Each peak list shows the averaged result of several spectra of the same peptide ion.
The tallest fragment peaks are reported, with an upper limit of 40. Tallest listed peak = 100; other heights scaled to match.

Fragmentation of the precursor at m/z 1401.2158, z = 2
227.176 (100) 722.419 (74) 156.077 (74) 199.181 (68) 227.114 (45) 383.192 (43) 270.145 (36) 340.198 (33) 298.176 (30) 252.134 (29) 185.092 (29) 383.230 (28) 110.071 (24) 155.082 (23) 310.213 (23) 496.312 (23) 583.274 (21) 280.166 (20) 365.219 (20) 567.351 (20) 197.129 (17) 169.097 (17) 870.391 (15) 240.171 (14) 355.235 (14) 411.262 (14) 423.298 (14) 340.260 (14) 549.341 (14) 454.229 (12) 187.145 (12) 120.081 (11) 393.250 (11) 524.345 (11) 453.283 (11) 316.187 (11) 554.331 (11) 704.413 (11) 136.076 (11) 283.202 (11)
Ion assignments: y(1) +H at 156.077, y(2) +A at 227.114, y(3) +L at 340.198, y(4) +I at 453.283, y(5) +T at 554.331, y(7) +PA at 722.419, b(2) +LL at 227.176, b(3) +L at 340.260, y(7)-H2O at 704.413, b(4)-H2O at 423.298, b(5)-H2O at 524.345, a(2) at 199.181, PG internal at 155.082, PA internal at 169.097, VP internal at 197.129, PAT-H2O internal at 252.134, PAT internal at 270.145, LTT-H2O internal at 298.176, LTT internal at 316.187, PGID internal at 383.192, PATI internal at 383.230, PGIDA internal at 454.229, PATIL internal at 496.312, PATILA internal at 567.351, PGIDAE internal at 583.274, H immonium at 110.071, F immonium at 120.081, Y immonium at 136.076
Plausible peptides:
1) LLLTTPGIDAETGEYSDFGVPATILAH, highly likely, 90%
PTMs: none | Elemental formula: C127H197N29O42 | Monoisotopic mass: 2800.4171 Da | Source protein: Constitutive ornithine decarboxylase (speC, P21169) | Protein positions: 488-514 | Species: Escherichia coli | Order not fixed by the main ion series: T4-V20, P21-A22

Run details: Taxonomy: Escherichia coli. Note that fragmentation was by HCD.